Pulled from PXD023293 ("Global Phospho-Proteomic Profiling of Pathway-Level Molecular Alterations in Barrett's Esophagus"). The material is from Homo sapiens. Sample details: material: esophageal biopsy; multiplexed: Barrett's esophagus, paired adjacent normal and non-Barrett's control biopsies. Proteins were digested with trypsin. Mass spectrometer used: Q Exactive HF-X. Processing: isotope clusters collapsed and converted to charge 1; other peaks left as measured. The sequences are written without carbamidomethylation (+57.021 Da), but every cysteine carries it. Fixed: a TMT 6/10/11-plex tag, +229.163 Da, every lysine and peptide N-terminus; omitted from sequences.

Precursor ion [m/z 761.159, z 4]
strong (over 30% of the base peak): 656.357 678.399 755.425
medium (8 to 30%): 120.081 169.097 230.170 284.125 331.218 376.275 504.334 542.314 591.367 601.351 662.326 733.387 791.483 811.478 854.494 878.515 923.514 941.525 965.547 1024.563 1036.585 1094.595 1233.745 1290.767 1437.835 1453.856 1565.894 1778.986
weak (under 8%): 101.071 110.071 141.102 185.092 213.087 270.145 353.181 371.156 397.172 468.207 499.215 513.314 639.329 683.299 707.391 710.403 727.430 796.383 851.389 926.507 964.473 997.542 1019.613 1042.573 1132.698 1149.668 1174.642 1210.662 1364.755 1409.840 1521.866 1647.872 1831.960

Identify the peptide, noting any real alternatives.
TPNNVVSTPAPSPDASQLASSLSSQK
Chance of being right: 0.99

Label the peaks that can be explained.
656.36 b4; 755.43 b5; 678.40 y4; 376.28 y1; 854.49 b6; 591.37 y3; 965.55 y7; 230.17 intact tag; 1036.59 y8; 542.31 b3; 331.22 b1; 504.33 y2; 284.13 internal PDA; 923.51 b7-H2O; 169.10 internal PA; 791.48 y5; 878.52 y6; 941.53 b7; 1024.56 b8-H2O; 639.33 b4-NH3; 1042.57 b8; 141.10 internal PA-CO; 727.43 a5; 1149.67 y9; 397.17 internal PSPD; 468.21 internal PSPDA; 185.09 internal PS; 1647.87 y14; 213.09 internal PD; 1831.96 y16; 1364.76 y11; 499.22 internal PDASQ; 1210.66 b10; 101.07 immonium Q; 270.15 internal TPA; 371.16 internal SPDA; 353.18 internal PAPS

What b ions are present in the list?
b1, b3, b4, b5, b6, b7, b8 and b10.